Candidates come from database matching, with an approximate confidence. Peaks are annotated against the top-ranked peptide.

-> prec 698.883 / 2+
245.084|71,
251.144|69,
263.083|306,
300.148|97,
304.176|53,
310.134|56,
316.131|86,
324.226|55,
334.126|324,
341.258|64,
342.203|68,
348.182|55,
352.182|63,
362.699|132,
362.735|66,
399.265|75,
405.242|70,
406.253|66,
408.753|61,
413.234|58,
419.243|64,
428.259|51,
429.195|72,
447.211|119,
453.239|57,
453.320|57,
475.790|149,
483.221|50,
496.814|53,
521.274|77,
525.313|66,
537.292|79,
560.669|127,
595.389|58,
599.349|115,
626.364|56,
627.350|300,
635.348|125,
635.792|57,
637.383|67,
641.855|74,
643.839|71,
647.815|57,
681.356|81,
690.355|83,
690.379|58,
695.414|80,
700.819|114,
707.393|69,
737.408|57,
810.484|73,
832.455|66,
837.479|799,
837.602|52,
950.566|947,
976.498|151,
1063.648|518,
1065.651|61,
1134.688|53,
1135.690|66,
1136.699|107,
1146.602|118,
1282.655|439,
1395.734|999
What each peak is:
y2 +DE: 263.083
y3 +A: 334.126
y4 +L: 447.211
b6: 627.350
b7²⁺ +P: 362.699
b8 +I: 837.479
b8²⁺: 419.243
b9 +L: 950.566
b9²⁺: 475.790
b10 +L: 1063.648
b11 +A: 1134.688
y4-H2O: 429.195
a6: 599.349
precursor-NH3²⁺: 690.379
int(PIL): 324.226
b11+i: 1135.690
Proposed peptide: KGQLAEPILLADE, 99%
Modifications: none | Molecular formula: C62H105N15O21 | Monoisotopic mass: 1395.7609 Da | Intensity explained: 46% | Precursor neutral mass: 1395.751 Da

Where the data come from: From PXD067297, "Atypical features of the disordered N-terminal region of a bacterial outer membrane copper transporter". This one is from Caulobacter vibrioides NA1000. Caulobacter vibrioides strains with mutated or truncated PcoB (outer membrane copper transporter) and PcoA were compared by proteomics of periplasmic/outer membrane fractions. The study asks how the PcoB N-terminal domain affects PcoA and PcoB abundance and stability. Recorded for this sample: strain: NA1000; medium: PYE. Digestion of the proteins employed trypsin. Tandem mass spectra were obtained on timsTOF Pro.